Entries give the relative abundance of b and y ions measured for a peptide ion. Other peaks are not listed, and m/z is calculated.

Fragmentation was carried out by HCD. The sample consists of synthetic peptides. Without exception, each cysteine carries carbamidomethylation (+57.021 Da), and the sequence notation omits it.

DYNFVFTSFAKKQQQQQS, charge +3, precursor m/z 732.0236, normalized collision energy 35
106.050 13 y1
279.098 100 b2
362.167 13 y3
393.140 80 b3
490.226 9 y4
537.289 10 y9(2+)
540.209 30 b4
618.284 5 y5
639.277 3 b5
654.339 24 y11(2+)
704.863 36 y12(2+)
746.343 7 y6
778.397 69 y13(2+)
827.931 39 y14(2+)
874.438 21 y7
901.465 14 y15(2+)
958.487 20 y16(2+)
1002.533 12 y8
1073.570 11 y9
1220.638 5 y10
1307.670 7 y11
1408.718 4 y12

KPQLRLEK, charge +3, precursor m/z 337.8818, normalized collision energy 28
147.113 13 y1
226.155 2 b2
276.155 2 y2
312.203 1 b5(2+)
329.716 1 y5(2+)
389.239 1 y3
393.745 6 y6(2+)
433.266 8 b7(2+)
442.272 100 y7(2+)
545.341 5 y4
658.425 30 y5
786.483 40 y6

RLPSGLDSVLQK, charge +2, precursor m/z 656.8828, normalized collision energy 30
147.113 26 y1
275.171 9 y2
388.255 6 y3
413.725 2 b8(2+)
463.259 3 b9(2+)
511.299 5 b5
519.801 100 b10(2+)
574.356 3 y5
578.832 5 y11(2+)
624.383 2 b6
739.410 10 b7
826.442 8 b8
925.510 22 b9
1038.594 65 b10
1166.653 13 b11

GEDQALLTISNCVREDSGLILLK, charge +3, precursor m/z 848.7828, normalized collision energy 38
147.113 74 y1
187.071 80 b2
187.144 30 y3(2+)
260.197 100 y2
302.098 53 b3
373.281 62 y3
430.157 16 b4
486.365 17 y4
501.194 29 b5
614.278 15 b6
743.503 11 y7
802.427 26 y14(2+)
858.969 15 y15(2+)
909.493 42 y16(2+)
966.035 44 y17(2+)
1022.577 22 y18(2+)
1058.096 11 y19(2+)
1603.847 13 y14